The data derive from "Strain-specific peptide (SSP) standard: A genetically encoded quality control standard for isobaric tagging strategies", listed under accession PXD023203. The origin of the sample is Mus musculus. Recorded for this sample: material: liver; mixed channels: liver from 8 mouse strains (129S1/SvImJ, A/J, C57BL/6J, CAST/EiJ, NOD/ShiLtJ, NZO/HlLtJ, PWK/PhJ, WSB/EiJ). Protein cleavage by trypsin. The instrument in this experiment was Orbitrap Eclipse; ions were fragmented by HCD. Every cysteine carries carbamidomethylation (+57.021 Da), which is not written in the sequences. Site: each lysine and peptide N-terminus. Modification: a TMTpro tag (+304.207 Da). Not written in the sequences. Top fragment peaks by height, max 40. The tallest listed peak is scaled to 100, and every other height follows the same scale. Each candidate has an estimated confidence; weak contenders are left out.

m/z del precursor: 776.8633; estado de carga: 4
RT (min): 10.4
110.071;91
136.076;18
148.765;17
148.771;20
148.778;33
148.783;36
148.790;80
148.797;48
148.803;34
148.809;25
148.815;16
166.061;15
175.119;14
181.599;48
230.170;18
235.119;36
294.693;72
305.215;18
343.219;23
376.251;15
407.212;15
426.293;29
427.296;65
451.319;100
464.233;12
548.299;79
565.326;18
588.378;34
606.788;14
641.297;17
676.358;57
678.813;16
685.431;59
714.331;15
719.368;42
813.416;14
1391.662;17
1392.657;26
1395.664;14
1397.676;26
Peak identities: 451.319 y1, 110.071 imm. H, 548.299 b3, 294.693 y2^2, 685.431 y3, 676.358 b4, 235.119 int PH, 588.378 y2, 343.219 y3^2, 305.215 cleaved tag, 136.076 imm. Y, 641.297 b13-18^2, 678.813 b14^2, 376.251 b1, 407.212 b5^2, 714.331 b15^2, 813.416 b5, 606.788 b12^2, 464.233 b7^2
Matches: {"AGDQHGGGGGGGSGAAGGGGGENYDDPHK": "high"}
Modifications: only the fixed ones; Calculated mass: 3103.4225 Da; Mass error: +0.5 ppm; Cleavages seen: 11 of 28; Source protein: Heterogeneous nuclear ribonucleoprotein L (Hnrnpl, Q8R081); Position in protein: 66-94; Taxon: Mus musculus; Precursor neutral mass: 3103.424 Da